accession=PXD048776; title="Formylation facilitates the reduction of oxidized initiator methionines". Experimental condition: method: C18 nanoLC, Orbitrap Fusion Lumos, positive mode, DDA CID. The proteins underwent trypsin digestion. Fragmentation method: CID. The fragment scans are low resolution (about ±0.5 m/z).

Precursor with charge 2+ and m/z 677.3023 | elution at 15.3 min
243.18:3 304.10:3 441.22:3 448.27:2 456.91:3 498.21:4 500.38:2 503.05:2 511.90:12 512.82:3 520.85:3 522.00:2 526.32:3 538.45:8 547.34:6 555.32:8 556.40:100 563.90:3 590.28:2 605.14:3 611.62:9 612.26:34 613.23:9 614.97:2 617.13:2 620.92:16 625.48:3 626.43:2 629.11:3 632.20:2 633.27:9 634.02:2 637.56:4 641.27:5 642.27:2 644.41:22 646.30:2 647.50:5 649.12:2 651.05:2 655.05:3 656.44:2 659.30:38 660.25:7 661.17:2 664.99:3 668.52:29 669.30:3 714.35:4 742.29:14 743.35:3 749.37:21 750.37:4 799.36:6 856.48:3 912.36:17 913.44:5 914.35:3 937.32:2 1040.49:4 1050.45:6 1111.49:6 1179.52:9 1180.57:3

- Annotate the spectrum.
  y2 (304.10), y3 (441.22), y4 (498.21), y5 (555.32), y6 (612.26), y7 (749.37), y8 (912.36), y9 (1040.49), y9++ (520.85), y10 (1111.49), y10++ (556.40), y11++ (620.92), b2 (243.18), b5 (605.14), b6 (742.29), b7 (799.36), b8 (856.48), b9 (913.44), b10 (1050.45), b11 (1179.52), y9-H2O++ (511.90), a6 (714.35), precursor-H2O++ (668.52), y6 M+1 (613.23), b6 M+1 (743.35), y7 M+1 (750.37), b9 M+1 (914.35), b11 M+1 (1180.57)

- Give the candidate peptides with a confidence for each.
  - IEAQM[+31.9898]HGGGHER: fairly confident

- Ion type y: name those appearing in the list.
  y2, y3, y4, y5, y6, y7, y8, y9, y10 and y11.

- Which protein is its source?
  Cysteine desulfurase IscS (iscS, P0A6B9), residues 226 to 237.